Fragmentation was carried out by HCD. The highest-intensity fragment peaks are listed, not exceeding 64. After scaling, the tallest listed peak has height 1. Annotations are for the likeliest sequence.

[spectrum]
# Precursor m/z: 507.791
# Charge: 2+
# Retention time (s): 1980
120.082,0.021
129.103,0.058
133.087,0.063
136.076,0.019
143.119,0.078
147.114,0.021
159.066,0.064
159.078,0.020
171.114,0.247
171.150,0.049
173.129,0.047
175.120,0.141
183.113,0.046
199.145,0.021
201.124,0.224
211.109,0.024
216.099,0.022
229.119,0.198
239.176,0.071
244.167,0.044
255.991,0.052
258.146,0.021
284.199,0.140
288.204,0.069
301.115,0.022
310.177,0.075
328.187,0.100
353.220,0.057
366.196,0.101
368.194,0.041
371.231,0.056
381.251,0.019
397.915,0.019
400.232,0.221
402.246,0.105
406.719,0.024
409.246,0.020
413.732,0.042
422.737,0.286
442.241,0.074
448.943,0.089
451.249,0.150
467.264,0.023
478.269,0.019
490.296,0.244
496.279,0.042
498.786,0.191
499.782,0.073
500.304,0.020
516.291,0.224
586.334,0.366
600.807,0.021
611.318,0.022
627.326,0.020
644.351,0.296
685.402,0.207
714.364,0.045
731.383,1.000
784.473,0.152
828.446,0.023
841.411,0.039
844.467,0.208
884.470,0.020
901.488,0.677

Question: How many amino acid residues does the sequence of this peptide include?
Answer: It has 9 residues.

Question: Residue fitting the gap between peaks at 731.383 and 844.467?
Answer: Between the peaks lies a gap of 113.084, matching leucine or isoleucine (L/I), for which the residue mass is 113.084.

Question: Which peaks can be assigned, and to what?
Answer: y1+ (175.12); y2+ (288.20); y3+ (402.25); y4+ (516.29); y5+ (644.35); y6+ (731.38); y6++ (366.20); y7+ (844.47); y7++ (422.74); y8+ (901.49); y8++ (451.25); b2+ (171.11); b3+ (284.20); b4+ (371.23); y5-NH3+ (627.33); y7-H2O++ (413.73); y8-NH3+ (884.47); y8-H2O++ (442.24); b4-H2O+ (353.22); a2+ (143.12); precursor-H2O++ (498.79); int LS-CO (173.13); int LS-H2O (183.11); int LS (201.12); int SQ (216.10); int GLS (258.15)

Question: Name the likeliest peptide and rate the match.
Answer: IGLSQNNLR
ID confidence: 99%

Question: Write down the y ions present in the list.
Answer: y1, y2, y3, y4, y5, y6, y7 and y8.

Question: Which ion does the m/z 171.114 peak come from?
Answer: m/z 171.114: b2+, the first 2 residues (IG), charge 1+.

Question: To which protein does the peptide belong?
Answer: Ran-binding protein 9 (RANBP9, Q96S59), residues 178 to 186.

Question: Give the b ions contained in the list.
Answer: b2, b3 and b4.